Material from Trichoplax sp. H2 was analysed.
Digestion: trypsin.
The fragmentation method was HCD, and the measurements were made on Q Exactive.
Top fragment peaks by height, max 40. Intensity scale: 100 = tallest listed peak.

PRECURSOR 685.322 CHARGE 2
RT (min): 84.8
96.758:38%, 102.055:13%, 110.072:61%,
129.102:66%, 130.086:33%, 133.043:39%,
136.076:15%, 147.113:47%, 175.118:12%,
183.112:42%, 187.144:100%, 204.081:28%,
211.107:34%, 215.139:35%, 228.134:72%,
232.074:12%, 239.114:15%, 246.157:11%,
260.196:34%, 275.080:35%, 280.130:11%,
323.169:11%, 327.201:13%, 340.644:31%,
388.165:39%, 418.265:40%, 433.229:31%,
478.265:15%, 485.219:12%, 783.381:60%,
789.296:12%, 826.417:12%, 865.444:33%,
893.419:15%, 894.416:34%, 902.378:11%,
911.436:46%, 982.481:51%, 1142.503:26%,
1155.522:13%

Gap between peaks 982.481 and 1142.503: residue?
The gap is 160.022, which matches cysteine (C) with carbamidomethylation, residue mass 160.031.

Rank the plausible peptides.
1) LNC(cam)AQSYDGTLK | high

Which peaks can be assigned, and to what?
m/z 129.102: y1-18
m/z 130.086: y1-17
m/z 133.043: imm(C(cam))
m/z 136.076: imm(Y)
m/z 147.113: y1
m/z 187.144: internal-TL-28
m/z 204.081: internal-C(cam)A-28
m/z 211.107: b2-17
m/z 215.139: internal-TL
m/z 228.134: b2
m/z 232.074: internal-C(cam)A
m/z 260.196: y2
m/z 275.080: internal-NC(cam)
m/z 388.165: b3
m/z 418.265: y4
m/z 783.381: y7
m/z 893.419: y8-18
m/z 894.416: y8-17
m/z 911.436: y8
m/z 982.481: y9
m/z 1142.503: y10